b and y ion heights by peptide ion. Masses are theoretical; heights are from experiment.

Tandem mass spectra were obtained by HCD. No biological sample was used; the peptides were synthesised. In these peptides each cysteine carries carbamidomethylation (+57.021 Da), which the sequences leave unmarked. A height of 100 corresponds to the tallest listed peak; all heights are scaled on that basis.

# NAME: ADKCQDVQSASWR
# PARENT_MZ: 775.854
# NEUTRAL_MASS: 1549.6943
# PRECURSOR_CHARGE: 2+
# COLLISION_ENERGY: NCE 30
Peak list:
682.822; 100 = y11++
1236.543; 88 = y10
1076.512; 74 = y9
734.358; 61 = y6
948.453; 60 = y8
833.426; 55 = y7
606.299; 48 = y5
475.197; 39 = b4
740.336; 28 = y12++
175.119; 27 = y1
718.282; 26 = b6
448.230; 25 = y3
603.255; 17 = b5
817.351; 15 = b7
315.166; 14 = b3
519.267; 13 = y4
945.409; 12 = b8
361.198; 9 = y2
618.775; 5 = y10++

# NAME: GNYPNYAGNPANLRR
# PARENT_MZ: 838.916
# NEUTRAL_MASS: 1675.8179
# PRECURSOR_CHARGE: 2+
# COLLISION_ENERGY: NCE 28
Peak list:
671.852; 100 = y12++
175.119; 55 = y1
753.384; 41 = y13++
1502.714; 37 = b14
810.406; 29 = y14++
566.305; 21 = y10++
780.331; 19 = b7
1342.698; 15 = y12
172.072; 14 = b2
335.135; 14 = b3
726.437; 13 = y6
897.501; 12 = y8

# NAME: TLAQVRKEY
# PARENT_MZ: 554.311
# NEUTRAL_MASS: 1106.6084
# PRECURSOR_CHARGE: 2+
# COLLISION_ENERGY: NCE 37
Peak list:
893.484; 100 = y7
215.139; 28 = b2
822.447; 26 = y6
694.388; 17 = y5
182.081; 15 = y1
447.246; 14 = y7++
595.320; 6 = y4
503.788; 6 = y8++
286.176; 4 = b3
1006.568; 4 = y8
439.219; 3 = y3
411.727; 3 = y6++

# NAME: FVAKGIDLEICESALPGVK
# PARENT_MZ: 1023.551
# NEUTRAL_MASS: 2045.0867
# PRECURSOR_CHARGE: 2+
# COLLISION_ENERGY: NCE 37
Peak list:
400.255; 100 = y4
247.144; 26 = b2
303.203; 13 = y3
246.181; 11 = y2
147.113; 9 = y1
513.340; 9 = y5
503.298; 9 = b5
973.535; 6 = b9
671.409; 5 = y7
318.181; 5 = b3
960.482; 5 = y9
1086.619; 4 = b10
616.382; 4 = b6
584.377; 3 = y6
731.409; 3 = b7
1073.566; 3 = y10
1202.609; 3 = y11
1430.720; 3 = y13
1315.693; 2 = y12
1600.825; 2 = y15
446.276; 2 = b4

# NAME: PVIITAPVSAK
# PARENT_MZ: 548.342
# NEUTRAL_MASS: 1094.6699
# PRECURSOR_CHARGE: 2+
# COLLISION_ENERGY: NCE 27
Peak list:
899.556; 100 = y9
197.128; 99 = b2
786.472; 71 = y8
673.388; 71 = y7
310.213; 61 = b3
423.297; 20 = b4
572.340; 18 = y6
501.303; 17 = y5
147.113; 11 = y1
998.624; 10 = y10
524.344; 6 = b5
305.182; 4 = y3
450.282; 4 = y9++

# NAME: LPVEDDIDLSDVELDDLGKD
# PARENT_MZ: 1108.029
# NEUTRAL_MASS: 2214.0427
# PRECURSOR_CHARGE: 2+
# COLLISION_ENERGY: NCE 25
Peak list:
1051.487; 100 = y19++
1205.553; 55 = y11
319.161; 53 = y3
897.420; 52 = b8
669.309; 48 = b6
1433.664; 46 = y13
904.426; 39 = y8
782.393; 39 = b7
432.245; 38 = y4
662.299; 34 = y6
547.272; 34 = y5
775.383; 32 = y7
211.144; 31 = b2
1318.637; 30 = y12
1010.504; 28 = b9
1003.494; 28 = y9
310.213; 27 = b3
439.255; 26 = b4
554.282; 26 = b5
1212.563; 23 = b11
1118.521; 21 = y10
1311.631; 20 = b12
1440.674; 15 = b13
1546.748; 15 = y14
262.140; 14 = y2
1097.536; 13 = b10
1783.812; 12 = b16
1661.775; 10 = y15
1905.845; 9 = y17
1776.802; 8 = y16
1553.758; 7 = b14
1002.960; 6 = y18++
1668.785; 6 = b15
1896.896; 4 = b17
1041.510; 3 = b19++

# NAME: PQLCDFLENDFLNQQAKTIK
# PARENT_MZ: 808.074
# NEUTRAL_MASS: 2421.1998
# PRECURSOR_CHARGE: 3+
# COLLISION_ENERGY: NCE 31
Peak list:
226.119; 100 = b2
930.537; 59 = y8
147.113; 38 = y1
761.329; 35 = b6
874.413; 27 = b7
339.203; 25 = b3
1099.052; 25 = y18++
1042.510; 25 = y17++
1232.525; 25 = b10
1043.621; 24 = y9
361.245; 23 = y3
560.377; 22 = y5
614.260; 22 = b5
816.494; 16 = y7
831.446; 16 = y14++
260.197; 15 = y2
688.435; 14 = y6
465.772; 13 = y8++
1003.455; 13 = b8
904.981; 13 = y15++
1419.759; 12 = y12
499.233; 12 = b4
489.340; 12 = y4
1548.802; 11 = y13
774.904; 10 = y13++
595.848; 10 = y10++
710.383; 10 = y12++
1163.081; 8 = y19++
962.494; 8 = y16++
522.314; 8 = y9++

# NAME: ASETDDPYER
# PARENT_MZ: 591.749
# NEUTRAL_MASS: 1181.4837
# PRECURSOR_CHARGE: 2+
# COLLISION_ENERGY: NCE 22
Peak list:
564.278; 100 = y4
895.379; 98 = y7
794.332; 63 = y6
679.305; 49 = y5
512.715; 42 = y8++
556.231; 33 = y9++
1024.422; 33 = y8
159.076; 32 = b2
389.167; 25 = b4
619.221; 23 = b6
504.194; 23 = b5
288.119; 19 = b3
175.119; 13 = y1
304.162; 8 = y2
467.225; 6 = y3
448.193; 5 = y7++
1111.454; 4 = y9
1008.379; 3 = b9
879.337; 2 = b8
397.669; 1 = y6++
340.156; 1 = y5++
716.273; 1 = b7

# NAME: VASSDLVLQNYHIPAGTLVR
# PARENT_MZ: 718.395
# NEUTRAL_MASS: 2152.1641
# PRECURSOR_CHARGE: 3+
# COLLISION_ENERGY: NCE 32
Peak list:
713.430; 100 = y7
741.415; 34 = y13++
171.113; 33 = b2
790.949; 19 = y14++
963.573; 18 = y9
826.515; 18 = y8
992.037; 17 = y18++
847.491; 10 = y15++
1240.680; 10 = y11
905.005; 8 = y16++
684.873; 7 = y12++
1027.542; 7 = b10
1027.555; 7 = y19++
948.521; 7 = y17++
1126.637; 6 = y10
1368.738; 6 = y12
175.119; 6 = y1
258.145; 6 = b3
769.404; 6 = b14++
1481.822; 6 = y13
573.288; 5 = b6
620.844; 5 = y11++
460.204; 3 = b5
616.378; 2 = y6
545.341; 2 = y5
482.290; 1 = y9++
357.219; 1 = y7++
387.271; 1 = y3
672.356; 1 = b7
274.187; 1 = y2
940.499; 1 = b18++
563.822; 1 = y10++
1580.891; 1 = y14
488.319; 1 = y4
785.440; 1 = b8
345.177; 1 = b4

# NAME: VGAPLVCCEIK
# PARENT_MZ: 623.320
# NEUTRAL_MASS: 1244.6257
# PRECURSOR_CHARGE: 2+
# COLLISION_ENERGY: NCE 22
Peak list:
509.757; 100 = y8++
545.275; 16 = y9++
1018.506; 13 = y8
228.134; 8 = b3
709.301; 7 = y5
808.369; 6 = y6
157.097; 6 = b2
438.271; 4 = b5
537.340; 3 = b6
921.453; 3 = y7
1146.565; 2 = y10
573.786; 2 = y10++
147.113; 2 = y1
260.197; 2 = y2
549.270; 1 = y4
1099.527; 1 = b10
325.187; 1 = b4
1089.543; 1 = y9
986.443; 1 = b9
697.370; 1 = b7
389.239; 1 = y3
461.230; 1 = y7++
857.401; 1 = b8

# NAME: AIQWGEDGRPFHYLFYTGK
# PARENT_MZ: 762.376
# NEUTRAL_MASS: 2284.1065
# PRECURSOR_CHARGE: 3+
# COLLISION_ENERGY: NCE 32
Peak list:
986.971; 100 = y16++
893.931; 97 = y15++
313.187; 80 = b3
185.128; 71 = b2
305.182; 66 = y3
468.245; 52 = y4
743.385; 51 = y12++
204.134; 42 = y2
615.314; 39 = y5
1051.000; 27 = y17++
728.398; 25 = y6
891.461; 22 = y7
800.899; 22 = y13++
147.113; 16 = y1
865.420; 11 = y14++
1272.641; 9 = y10
499.266; 8 = b4
1028.520; 7 = y8
514.764; 4 = y8++
1485.764; 4 = y12
697.834; 3 = b12++
556.288; 2 = b5
779.365; 2 = b13++
1013.480; 2 = b9
636.824; 2 = y10++
685.330; 2 = b6
1257.601; 1 = b11
1110.533; 1 = b10

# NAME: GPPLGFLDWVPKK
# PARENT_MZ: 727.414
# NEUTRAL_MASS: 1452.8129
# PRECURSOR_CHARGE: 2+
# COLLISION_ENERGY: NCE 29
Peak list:
372.261; 100 = y3
155.081; 76 = b2
1299.746; 72 = y11
252.134; 45 = b3
1089.609; 44 = y9
147.113; 23 = y1
698.903; 22 = y12++
365.218; 22 = b4
1082.567; 21 = b10
650.377; 19 = y11++
1032.588; 16 = y8
772.435; 14 = y6
657.408; 13 = y5
1202.693; 13 = y10
422.240; 13 = b5
569.308; 12 = b6
797.419; 11 = b8
682.392; 10 = b7
471.329; 7 = y4
275.208; 5 = y2

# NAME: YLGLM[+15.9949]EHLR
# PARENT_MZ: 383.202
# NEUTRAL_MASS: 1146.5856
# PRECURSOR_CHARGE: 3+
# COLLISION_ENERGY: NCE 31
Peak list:
554.305; 100 = y4
436.226; 76 = y7++
425.262; 70 = y3
701.340; 66 = y5
351.174; 54 = y5++
175.119; 47 = y1
288.203; 38 = y2
407.716; 28 = y6++
492.768; 19 = y8++
871.445; 14 = y7
277.155; 10 = b2
213.135; 8 = y3++
814.424; 5 = y6
277.656; 2 = y4++
334.176; 1 = b3
447.260; 1 = b4